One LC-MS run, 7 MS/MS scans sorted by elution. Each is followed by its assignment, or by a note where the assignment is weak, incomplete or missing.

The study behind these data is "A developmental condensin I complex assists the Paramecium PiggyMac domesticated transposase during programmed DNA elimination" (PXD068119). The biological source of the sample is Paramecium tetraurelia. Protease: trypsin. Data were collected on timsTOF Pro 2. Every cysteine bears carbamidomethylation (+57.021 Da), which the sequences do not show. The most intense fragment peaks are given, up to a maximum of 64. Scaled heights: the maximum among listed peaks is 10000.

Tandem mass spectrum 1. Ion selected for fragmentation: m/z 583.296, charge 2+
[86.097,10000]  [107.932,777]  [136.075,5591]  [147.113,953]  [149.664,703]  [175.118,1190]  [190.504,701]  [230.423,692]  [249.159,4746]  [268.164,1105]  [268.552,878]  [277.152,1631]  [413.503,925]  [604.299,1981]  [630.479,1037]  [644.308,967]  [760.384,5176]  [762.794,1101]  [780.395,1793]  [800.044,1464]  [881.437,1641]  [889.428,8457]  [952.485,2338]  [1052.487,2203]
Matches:
1. IYEGVNSIDR [90%]
Modified residues: none | Intensity explained: 71% | Bond coverage: 5 of 9 | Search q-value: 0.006
Fragment assignments: 86.097 is imm L/I | 136.075 is imm Y | 175.118 is y1 | 249.159 is a2 | 277.152 is b2 | 604.299 is y5 | 760.384 is y7 | 889.428 is y8 | 1052.487 is y9

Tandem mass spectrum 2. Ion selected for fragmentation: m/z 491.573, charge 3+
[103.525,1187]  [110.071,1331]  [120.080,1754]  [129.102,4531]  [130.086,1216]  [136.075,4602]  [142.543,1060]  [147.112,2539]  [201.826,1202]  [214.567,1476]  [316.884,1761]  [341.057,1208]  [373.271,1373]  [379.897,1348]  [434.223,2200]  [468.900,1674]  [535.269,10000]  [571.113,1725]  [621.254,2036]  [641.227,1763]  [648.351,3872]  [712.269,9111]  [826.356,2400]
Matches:
1. DLHDCAIITSEAK [99%]
Modified residues: only the fixed ones | Intensity explained: 60% | Bond coverage: 6 of 12 | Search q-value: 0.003
Fragment assignments: 110.071 is imm H | 129.102 is y1-H2O | 130.086 is y1-NH3 | 147.112 is y1 | 434.223 is y4 | 535.269 is y5 | 641.227 is b5 | 648.351 is y6 | 712.269 is b6

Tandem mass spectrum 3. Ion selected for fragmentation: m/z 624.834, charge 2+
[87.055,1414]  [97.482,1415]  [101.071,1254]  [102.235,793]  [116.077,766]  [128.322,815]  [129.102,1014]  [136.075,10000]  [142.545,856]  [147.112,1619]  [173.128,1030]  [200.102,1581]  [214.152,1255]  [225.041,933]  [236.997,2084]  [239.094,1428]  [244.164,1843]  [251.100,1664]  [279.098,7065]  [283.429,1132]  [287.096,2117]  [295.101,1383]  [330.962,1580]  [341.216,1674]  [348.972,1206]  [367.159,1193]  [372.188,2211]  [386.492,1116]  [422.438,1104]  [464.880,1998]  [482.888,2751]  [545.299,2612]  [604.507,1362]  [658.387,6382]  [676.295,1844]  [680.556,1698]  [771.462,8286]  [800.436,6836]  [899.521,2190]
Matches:
1. YDAQILNNAVK [95%]
Modified residues: none | Intensity explained: 52% | Bond coverage: 6 of 10 | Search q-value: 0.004
Fragment assignments: 87.055 is imm N | 101.071 is imm Q | 129.102 is y1-H2O | 136.075 is imm Y | 147.112 is y1 | 200.102 is int AQ | 251.100 is a2 | 279.098 is b2 | 341.216 is int ILN | 545.299 is y5 | 658.387 is y6 | 771.462 is y7 | 899.521 is y8

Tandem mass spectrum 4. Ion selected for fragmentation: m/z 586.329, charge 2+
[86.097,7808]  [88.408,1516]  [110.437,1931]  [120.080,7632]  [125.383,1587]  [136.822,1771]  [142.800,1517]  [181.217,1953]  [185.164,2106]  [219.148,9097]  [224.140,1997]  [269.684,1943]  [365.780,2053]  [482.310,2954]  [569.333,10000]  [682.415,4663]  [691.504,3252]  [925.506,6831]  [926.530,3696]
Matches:
1. FVNELSPIPR [80%]
Fragment assignments: 86.097 is imm L/I | 120.080 is imm F | 219.148 is a2 | 482.310 is y4 | 569.333 is y5 | 682.415 is y6 | 925.506 is y8

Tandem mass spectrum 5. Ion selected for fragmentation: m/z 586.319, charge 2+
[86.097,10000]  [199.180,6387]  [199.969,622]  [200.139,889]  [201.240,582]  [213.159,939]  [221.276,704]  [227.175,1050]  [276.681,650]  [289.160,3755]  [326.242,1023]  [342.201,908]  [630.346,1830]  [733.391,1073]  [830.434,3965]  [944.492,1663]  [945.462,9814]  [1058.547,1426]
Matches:
1. IIDAEILDNR [90%]
Modified residues: none | Intensity explained: 83% | Bond coverage: 5 of 9 | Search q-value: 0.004
Fragment assignments: 86.097 is imm L/I | 199.180 is a2 | 227.175 is b2 | 289.160 is y2 | 342.201 is b3 | 630.346 is y5 | 830.434 is y7 | 945.462 is y8 | 1058.547 is y9

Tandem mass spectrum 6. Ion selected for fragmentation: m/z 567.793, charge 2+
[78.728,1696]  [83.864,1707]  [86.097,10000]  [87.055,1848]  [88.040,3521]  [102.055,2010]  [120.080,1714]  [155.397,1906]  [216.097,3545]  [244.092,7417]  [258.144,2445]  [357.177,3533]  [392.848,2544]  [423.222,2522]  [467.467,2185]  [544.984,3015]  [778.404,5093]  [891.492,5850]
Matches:
1. NELQNIFEK [65%]
Fragment assignments: 86.097 is imm L/I | 87.055 is a1 | 102.055 is imm E | 120.080 is imm F | 216.097 is a2 | 244.092 is b2 | 258.144 is y2-H2O | 357.177 is b3 | 423.222 is y3 | 778.404 is y6 | 891.492 is y7

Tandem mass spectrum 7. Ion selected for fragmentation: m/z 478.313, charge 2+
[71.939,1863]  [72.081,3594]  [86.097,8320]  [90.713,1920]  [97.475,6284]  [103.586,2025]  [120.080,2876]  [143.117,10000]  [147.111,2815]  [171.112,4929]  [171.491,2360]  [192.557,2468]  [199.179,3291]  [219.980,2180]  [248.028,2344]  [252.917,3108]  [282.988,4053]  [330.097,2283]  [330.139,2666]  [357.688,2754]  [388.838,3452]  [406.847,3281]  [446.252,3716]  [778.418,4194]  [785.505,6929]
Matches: no peptide assigned